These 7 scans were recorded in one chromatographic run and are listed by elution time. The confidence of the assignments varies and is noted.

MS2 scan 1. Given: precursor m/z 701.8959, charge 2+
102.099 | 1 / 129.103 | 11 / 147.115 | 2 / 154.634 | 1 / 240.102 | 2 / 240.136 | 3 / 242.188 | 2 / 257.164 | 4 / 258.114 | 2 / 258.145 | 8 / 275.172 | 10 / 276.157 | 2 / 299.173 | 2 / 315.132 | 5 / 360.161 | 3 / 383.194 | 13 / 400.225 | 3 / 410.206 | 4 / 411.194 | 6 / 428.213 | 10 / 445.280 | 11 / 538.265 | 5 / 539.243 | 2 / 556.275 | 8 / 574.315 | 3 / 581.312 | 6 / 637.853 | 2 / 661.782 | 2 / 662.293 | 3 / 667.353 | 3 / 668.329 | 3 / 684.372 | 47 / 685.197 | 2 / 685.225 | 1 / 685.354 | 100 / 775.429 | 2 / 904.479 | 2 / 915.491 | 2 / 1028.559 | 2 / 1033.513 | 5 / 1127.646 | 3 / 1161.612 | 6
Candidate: KIKEESAELVEK
Chance of being right: 0.90
Molecular formula: C61H107N15O22; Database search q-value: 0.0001
Peak labels: 147.115 is y1, 276.157 is y2, 775.429 is y7, 904.479 is y8, 1033.513 is y9, 1161.612 is y10, 581.312 is y10^2+, 637.853 is y11^2+, 242.188 is b2, 915.491 is b8, 1028.559 is b9, 1127.646 is b10, 129.103 is y1-H2O, 258.145 is y2-H2O

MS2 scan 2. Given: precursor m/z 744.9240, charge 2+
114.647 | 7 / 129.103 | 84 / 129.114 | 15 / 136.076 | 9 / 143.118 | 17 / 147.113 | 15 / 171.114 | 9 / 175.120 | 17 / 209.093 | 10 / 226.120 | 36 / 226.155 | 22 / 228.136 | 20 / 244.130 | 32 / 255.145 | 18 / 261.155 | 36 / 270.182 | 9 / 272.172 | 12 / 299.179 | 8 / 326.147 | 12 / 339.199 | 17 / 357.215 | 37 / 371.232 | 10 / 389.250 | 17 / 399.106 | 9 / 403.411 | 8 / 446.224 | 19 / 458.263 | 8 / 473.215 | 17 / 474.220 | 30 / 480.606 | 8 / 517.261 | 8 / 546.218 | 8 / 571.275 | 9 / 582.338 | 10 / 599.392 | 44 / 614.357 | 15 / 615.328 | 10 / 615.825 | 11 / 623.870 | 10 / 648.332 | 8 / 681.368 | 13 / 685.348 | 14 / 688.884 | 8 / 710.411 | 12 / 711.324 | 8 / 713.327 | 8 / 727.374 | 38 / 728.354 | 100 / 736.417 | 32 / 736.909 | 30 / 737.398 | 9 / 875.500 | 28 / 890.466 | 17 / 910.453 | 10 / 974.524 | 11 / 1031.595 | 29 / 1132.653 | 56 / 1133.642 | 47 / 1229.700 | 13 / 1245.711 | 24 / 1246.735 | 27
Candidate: DKLTGVFEPLKNK
Chance of being right: 0.90
Molecular formula: C68H113N17O20; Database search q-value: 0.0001
Peak labels: 147.113 is y1, 261.155 is y2, 389.250 is y3, 599.392 is y5, 875.500 is y7, 1031.595 is y9, 1132.653 is y10, 1245.711 is y11, 244.130 is b2, 357.215 is b3, 458.263 is b4, 614.357 is b6, 890.466 is b8, 129.103 is y1-H2O, 710.411 is y6-H2O, 226.120 is b2-H2O, 339.199 is b3-H2O, 736.417 is precursor-NH3^2+, 371.232 is internal LTGV

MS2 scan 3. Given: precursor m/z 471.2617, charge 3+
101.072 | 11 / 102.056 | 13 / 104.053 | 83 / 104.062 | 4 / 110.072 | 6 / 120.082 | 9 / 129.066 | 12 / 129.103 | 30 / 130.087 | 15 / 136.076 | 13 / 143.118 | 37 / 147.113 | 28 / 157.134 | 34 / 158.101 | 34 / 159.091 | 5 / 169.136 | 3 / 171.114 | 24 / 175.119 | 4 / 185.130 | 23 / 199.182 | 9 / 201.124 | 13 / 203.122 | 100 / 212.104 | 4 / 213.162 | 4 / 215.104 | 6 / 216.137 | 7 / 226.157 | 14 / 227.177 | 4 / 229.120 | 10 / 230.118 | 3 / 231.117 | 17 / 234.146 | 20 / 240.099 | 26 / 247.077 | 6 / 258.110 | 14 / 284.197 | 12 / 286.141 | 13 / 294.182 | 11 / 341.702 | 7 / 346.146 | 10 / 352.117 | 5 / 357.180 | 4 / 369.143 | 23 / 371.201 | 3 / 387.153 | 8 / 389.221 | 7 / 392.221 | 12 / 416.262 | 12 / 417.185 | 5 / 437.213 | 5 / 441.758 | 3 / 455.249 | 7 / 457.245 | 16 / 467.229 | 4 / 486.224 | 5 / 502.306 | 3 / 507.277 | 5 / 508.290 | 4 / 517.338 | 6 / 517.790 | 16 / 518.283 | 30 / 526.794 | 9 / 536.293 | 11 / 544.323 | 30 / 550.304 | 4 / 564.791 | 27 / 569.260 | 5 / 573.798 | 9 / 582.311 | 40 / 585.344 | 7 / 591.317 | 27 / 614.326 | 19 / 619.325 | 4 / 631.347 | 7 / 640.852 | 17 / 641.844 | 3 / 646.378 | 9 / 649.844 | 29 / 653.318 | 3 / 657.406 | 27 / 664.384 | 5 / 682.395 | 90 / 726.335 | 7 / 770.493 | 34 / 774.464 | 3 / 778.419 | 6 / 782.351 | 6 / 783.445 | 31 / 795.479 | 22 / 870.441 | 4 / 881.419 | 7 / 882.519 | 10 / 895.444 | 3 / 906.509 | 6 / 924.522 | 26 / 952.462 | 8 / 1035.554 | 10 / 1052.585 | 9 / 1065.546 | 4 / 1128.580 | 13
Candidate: IAVDMVHEGLISK
Chance of being right: 0.99
Molecular formula: C62H106N16O19S; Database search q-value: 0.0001
Peak labels: 147.113 is y1, 234.146 is y2, 517.338 is y5, 646.378 is y6, 783.445 is y7, 392.221 is y7^2+, 882.519 is y8, 441.758 is y8^2+, 507.277 is y9^2+, 1128.580 is y10, 564.791 is y10^2+, 614.326 is y11^2+, 649.844 is y12^2+, 185.130 is b2, 284.197 is b3, 895.444 is b8, 952.462 is b9, 1065.546 is b10, 129.103 is y1-H2O, 130.087 is y1-NH3, 216.137 is y2-H2O, 640.852 is y12-H2O^2+, 157.134 is a2, 286.141 is internal AVD, 346.146 is internal VDM, 417.185 is internal AVDM, 102.056 is Imm-E, 104.053 is Imm-M, 110.072 is Imm-H
Apparently also in the isolation window: MVEQELPKYFK, charge 3, m/z 471.25; its peaks: 231.117 is b2, 294.182 is y2, 457.245 is y3, 585.344 is y4, 682.395 is y5, 795.479 is y6, 924.522 is y7, 1052.585 is y8

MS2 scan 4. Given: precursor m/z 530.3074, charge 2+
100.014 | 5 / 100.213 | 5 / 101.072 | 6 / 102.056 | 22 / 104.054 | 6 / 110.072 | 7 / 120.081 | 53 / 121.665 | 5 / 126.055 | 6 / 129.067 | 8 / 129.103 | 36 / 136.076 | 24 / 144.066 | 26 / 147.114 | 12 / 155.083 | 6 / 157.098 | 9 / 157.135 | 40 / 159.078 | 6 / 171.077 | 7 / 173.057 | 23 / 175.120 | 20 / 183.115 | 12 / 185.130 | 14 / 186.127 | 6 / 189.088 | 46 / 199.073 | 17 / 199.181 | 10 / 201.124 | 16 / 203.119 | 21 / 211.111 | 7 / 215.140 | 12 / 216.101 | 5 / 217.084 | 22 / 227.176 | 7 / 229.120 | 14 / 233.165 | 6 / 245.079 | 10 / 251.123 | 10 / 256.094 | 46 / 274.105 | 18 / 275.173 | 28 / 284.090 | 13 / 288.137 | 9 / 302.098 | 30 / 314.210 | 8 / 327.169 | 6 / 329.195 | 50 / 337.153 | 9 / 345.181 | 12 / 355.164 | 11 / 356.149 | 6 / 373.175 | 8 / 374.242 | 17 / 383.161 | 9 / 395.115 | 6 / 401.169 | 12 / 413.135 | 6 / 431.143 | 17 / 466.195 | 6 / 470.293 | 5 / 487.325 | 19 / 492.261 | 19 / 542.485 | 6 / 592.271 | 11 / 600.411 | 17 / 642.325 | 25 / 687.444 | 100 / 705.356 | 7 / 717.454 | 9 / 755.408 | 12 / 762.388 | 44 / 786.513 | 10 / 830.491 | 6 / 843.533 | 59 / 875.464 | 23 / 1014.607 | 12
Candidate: DTGVSLLVGAK
Chance of being right: 0.50
Alternative assignments: DTGVSILVGAK - 0.50
Peak labels (top candidate): 147.114 is y1, 275.173 is y3, 374.242 is y4, 487.325 is y5, 600.411 is y6, 687.444 is y7, 786.513 is y8, 843.533 is y9, 217.084 is b2, 274.105 is b3, 373.175 is b4, 129.103 is y1-H2O, 201.124 is y2-NH3, 199.073 is b2-H2O, 256.094 is b3-H2O, 355.164 is b4-H2O, 189.088 is a2, 345.181 is a4, 314.210 is internal SLL

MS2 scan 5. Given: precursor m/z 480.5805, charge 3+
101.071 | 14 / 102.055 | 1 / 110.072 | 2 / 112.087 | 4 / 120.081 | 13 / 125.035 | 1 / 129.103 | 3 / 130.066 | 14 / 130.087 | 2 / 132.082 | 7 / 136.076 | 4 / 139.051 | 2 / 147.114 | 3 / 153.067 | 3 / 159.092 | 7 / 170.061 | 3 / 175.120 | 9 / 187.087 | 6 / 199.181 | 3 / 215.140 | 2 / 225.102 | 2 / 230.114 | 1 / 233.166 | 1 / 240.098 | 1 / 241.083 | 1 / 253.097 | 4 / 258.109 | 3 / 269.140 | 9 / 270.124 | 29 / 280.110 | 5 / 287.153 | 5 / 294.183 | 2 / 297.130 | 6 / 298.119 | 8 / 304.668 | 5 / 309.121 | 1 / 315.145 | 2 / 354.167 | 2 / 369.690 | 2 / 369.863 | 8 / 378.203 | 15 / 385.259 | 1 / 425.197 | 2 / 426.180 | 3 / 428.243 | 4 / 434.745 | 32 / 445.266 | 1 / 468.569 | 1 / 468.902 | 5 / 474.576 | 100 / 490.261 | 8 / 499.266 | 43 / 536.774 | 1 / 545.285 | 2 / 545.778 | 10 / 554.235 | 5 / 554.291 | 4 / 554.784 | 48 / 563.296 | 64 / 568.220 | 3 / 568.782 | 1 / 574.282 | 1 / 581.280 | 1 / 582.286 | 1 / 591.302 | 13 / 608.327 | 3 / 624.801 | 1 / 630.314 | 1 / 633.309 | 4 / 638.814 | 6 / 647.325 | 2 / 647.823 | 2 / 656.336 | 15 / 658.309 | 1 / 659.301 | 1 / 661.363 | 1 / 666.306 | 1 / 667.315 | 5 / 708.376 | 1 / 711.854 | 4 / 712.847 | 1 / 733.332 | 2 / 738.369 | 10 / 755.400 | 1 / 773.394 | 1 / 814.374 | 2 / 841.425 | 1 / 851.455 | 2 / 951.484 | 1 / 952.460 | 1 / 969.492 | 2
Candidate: QWQELFYNRR
Chance of being right: 0.99
Molecular formula: C66H94N20O17; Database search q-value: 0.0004
Peak labels: 175.120 is y1, 445.266 is y3, 608.327 is y4, 304.668 is y4^2+, 755.400 is y5, 378.203 is y5^2+, 434.745 is y6^2+, 499.266 is y7^2+, 563.296 is y8^2+, 656.336 is y9^2+, 315.145 is b2, 633.309 is b9^2+, 428.243 is y3-NH3, 591.302 is y4-NH3, 738.369 is y5-NH3, 369.690 is y5-NH3^2+, 851.455 is y6-NH3, 490.261 is y7-H2O^2+, 554.291 is y8-H2O^2+, 554.784 is y8-NH3^2+, 647.325 is y9-H2O^2+, 647.823 is y9-NH3^2+, 298.119 is b2-NH3, 425.197 is b3-H2O, 426.180 is b3-NH3, 554.235 is b4-H2O, 624.801 is b9-NH3^2+, 101.071 is a1, 287.153 is a2, 474.576 is precursor-H2O^3+, 230.114 is internal QE-CO, 240.098 is internal QE-H2O, 258.109 is internal QE, 102.055 is Imm-E, 112.087 is Imm-R-NH3, 120.081 is Imm-F, 136.076 is Imm-Y, 159.092 is Imm-W

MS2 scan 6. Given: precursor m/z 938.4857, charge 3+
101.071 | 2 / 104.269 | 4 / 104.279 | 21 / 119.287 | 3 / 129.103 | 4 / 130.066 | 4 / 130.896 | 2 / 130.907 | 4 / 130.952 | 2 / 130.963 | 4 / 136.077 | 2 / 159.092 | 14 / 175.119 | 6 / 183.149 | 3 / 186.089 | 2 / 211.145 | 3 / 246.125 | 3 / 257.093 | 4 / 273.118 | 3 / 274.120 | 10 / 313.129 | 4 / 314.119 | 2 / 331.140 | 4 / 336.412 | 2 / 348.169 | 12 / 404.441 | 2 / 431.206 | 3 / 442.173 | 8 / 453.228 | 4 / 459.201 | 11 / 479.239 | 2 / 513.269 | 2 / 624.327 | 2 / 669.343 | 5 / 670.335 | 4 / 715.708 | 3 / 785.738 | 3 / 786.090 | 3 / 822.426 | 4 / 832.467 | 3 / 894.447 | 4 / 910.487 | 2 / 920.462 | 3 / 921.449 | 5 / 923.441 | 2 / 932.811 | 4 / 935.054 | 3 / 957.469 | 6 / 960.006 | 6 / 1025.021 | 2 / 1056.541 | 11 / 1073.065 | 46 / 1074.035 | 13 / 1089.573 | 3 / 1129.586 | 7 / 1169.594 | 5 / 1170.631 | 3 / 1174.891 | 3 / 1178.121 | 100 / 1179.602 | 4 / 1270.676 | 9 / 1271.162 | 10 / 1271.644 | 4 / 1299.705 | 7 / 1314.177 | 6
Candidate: WSGQPLPEVQRPVPADVPAGHWAYR
Chance of being right: 0.99
Molecular formula: C130H189N37O34; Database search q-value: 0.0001
Peak labels: 175.119 is y1, 957.469 is y8, 479.239 is y8^2+, 1056.541 is y9, 670.335 is y12^2+, 910.487 is y16^2+, 960.006 is y17^2+, 1073.065 is y19^2+, 1129.586 is y20^2+, 1178.121 is y21^2+, 1270.676 is y23^2+, 1314.177 is y24^2+, 274.120 is b2, 331.140 is b3, 459.201 is b4, 669.343 is b6, 1169.594 is y21-NH3^2+, 313.129 is b3-H2O, 442.173 is b4-NH3, 920.462 is b17-NH3^2+, 246.125 is a2, 431.206 is a4, 932.811 is precursor-NH3^3+, 183.149 is internal PL-CO, 186.089 is internal GQ, 211.145 is internal PL, 273.118 is internal SGQ, 101.071 is Imm-Q, 136.077 is Imm-Y, 159.092 is Imm-W

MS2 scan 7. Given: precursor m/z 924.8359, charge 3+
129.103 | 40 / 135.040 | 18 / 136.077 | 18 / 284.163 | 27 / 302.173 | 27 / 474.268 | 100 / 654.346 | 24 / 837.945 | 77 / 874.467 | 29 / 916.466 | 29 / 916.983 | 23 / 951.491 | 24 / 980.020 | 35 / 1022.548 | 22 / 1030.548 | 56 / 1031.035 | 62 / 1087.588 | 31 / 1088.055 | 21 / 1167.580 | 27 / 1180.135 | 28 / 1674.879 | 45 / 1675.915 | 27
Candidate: STLLNALTGAGVPAEDKLFATLDPTTR
Chance of being right: 0.90
Molecular formula: C122H202N32O41; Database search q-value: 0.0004
Peak labels: 474.268 is y4, 874.467 is y8, 1674.879 is y15, 837.945 is y15^2+, 980.020 is y19^2+, 1030.548 is y20^2+, 302.173 is b3, 284.163 is b3-H2O, 654.346 is internal PAEDKL

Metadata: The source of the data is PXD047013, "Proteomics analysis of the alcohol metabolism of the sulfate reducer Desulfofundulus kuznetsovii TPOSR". The sample was sourced from Desulfofundulus sp. TPOSR. Sample details: strain: TPOSR (DSM 110707); genome: GCF_011393055.1; material: cells; treatment: lactate (20 mM) as electron donor; time: mid-exponential phase. Enzyme: trypsin. Acquired on Orbitrap Exploris 480 with HCD.